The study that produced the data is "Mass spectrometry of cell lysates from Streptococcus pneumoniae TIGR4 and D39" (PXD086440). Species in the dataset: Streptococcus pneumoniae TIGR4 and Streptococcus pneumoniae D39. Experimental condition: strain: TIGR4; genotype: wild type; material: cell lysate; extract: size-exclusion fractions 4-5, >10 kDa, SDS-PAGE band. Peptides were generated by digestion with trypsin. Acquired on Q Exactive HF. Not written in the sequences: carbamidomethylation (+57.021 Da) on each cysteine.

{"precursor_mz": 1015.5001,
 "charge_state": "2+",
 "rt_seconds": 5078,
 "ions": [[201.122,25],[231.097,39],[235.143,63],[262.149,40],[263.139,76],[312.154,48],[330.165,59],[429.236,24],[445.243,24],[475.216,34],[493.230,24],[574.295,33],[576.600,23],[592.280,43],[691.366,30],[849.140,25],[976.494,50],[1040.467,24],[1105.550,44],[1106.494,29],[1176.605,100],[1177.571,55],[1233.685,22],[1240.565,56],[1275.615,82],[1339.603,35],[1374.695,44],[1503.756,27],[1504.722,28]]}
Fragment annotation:
a2	235.143
y2	262.149
b2	263.139
internal VTE-18	312.154
internal VTE	330.165
internal VTEV	429.236
b4-18	445.243
internal YVTE	493.230
b5-18	574.295
b6	691.366
y10	1240.565
y12-64	1374.695
Candidate: VYVTEVVAENFQM[Oxidation]LESR
Est. probability: 90%
Chemical formula: C89H140N22O30S | Mass error: +1.5 ppm | Intensity explained: 43% | Cleavages seen: 4 of 16 | Protein match: Single-stranded DNA-binding protein (ssb, P66854) | Organism: Streptococcus pneumoniae | Neutral mass: 2028.986 Da | Stretches of unproven order: V1-Y2, V3-V6, A8-E15, S16-R17